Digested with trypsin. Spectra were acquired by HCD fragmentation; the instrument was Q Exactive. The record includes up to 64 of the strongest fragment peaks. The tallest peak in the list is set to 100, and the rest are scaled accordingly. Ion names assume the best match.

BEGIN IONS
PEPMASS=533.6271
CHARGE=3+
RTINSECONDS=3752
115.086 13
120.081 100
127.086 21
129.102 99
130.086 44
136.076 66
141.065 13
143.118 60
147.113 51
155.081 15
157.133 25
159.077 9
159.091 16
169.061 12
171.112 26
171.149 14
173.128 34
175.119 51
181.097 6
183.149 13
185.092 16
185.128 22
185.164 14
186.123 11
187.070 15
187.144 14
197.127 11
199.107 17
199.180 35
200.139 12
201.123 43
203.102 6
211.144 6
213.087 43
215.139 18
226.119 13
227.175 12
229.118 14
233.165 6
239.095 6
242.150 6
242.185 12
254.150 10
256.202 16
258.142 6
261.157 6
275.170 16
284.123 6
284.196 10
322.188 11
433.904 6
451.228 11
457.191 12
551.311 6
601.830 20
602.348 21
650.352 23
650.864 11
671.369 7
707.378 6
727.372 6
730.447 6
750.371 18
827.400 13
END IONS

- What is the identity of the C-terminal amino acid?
  Lysine, symbol K.

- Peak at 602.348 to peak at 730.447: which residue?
  That is a gap of 128.099, so it matches lysine (K) (residue mass 128.095).

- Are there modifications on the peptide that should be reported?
  No modification to report.

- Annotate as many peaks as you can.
  147.113: y_1
602.348: y_5
730.447: y_6
551.311: y_9²⁺
601.830: y_10²⁺
650.352: y_11²⁺
187.070: b_2
129.102: y_1-H2O
130.086: y_1-NH3
258.142: y_2-H2O
169.061: b_2-H2O
159.077: a_2

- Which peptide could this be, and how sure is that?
  EGLPTEEIKNVLEK 0.99

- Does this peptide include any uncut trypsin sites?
  After K9; 1 in total.

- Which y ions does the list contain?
  y1, y5, y6, y9, y10 and y11.

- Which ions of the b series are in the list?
  b2.